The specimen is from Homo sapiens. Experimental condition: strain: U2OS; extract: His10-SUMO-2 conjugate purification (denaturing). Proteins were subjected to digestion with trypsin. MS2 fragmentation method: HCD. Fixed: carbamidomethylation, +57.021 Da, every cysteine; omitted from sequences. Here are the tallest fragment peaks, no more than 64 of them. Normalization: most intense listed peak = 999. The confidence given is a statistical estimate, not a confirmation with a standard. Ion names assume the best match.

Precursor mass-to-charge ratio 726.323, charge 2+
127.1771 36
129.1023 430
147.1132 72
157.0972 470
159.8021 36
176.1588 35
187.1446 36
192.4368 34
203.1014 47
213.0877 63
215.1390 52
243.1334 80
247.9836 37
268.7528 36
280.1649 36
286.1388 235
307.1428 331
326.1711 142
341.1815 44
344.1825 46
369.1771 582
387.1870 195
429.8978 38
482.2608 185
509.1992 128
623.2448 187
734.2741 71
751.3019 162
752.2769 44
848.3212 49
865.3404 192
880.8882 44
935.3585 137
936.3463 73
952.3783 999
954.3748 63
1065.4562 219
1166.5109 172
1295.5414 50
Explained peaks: y1 = 147.11; y2 = 307.14; y4 = 509.20; y5 = 623.24; y6 = 751.30; y7 = 865.34; y8 = 952.38; y9 = 1065.46; y10 = 1166.51; y11 = 1295.54; b1 = 157.10; b2 = 286.14; b3 = 387.19; y6-NH3 = 734.27; y7-NH3 = 848.32; y8-NH3 = 935.36; b3-H2O = 369.18; b4-H2O = 482.26; a1 = 129.10; int(TL-CO) = 187.14; int(TL) = 215.14; int(ETL-H2O) = 326.17; int(ETL) = 344.18
Potential peptides:
#1 [+43.0058]-LETLSNQNSDCK 0.99
Molecular formula: C56H94N18O25S; Calculated monoisotopic mass: 1450.6358 Da; Share of listed intensity explained: 87%